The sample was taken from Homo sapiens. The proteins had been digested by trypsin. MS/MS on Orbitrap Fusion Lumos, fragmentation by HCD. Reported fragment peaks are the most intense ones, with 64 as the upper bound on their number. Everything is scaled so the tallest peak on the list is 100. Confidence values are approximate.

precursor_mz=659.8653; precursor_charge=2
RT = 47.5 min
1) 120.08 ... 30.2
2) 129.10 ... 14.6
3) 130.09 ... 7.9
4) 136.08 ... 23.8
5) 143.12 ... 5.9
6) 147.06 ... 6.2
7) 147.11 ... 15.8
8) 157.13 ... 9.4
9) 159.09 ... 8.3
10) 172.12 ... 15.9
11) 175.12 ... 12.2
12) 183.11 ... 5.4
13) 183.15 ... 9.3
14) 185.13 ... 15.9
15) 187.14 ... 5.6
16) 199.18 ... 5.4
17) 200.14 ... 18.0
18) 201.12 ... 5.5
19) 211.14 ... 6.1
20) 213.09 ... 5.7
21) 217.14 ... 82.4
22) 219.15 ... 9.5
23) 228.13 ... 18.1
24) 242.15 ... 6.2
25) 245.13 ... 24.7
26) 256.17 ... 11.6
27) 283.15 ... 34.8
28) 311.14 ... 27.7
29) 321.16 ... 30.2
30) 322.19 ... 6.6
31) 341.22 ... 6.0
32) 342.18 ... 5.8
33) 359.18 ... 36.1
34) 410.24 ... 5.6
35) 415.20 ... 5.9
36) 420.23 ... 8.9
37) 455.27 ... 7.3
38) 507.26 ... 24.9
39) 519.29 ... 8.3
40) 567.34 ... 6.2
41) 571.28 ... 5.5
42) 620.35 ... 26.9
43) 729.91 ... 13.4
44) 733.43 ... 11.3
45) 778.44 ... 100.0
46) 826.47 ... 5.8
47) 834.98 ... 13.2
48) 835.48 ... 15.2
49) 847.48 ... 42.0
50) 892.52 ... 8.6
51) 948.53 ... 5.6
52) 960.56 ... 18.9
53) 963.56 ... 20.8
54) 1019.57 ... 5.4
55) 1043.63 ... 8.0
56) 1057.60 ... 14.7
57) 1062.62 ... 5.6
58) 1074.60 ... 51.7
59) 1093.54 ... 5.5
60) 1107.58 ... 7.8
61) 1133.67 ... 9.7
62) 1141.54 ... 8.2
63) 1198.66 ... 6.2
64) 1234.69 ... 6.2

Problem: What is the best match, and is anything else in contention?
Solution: MININILSVC[Propionamide]K, probability 0.90

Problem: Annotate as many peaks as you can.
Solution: {"y1": 147.11, "y2": 321.16, "y3": 420.23, "y4": 507.26, "y5": 620.35, "y6": 733.43, "y7": 847.48, "y8": 960.56, "y9": 1074.60, "b2": 245.13, "b3": 359.18, "y1-H2O": 129.10, "y1-NH3": 130.09, "a2": 217.14, "internal INI": 341.22, "internal NIN": 342.18, "internal ININ": 455.27}

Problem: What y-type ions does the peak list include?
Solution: y1, y2, y3, y4, y5, y6, y7, y8 and y9.

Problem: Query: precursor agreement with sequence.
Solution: The calculated value is m/z 659.8647, and the resulting error is +0.9 ppm.

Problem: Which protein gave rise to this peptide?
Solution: Very-long-chain 3-oxoacyl-CoA reductase (HSD17B12, Q53GQ0), residues 157 to 167.

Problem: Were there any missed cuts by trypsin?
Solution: Zero.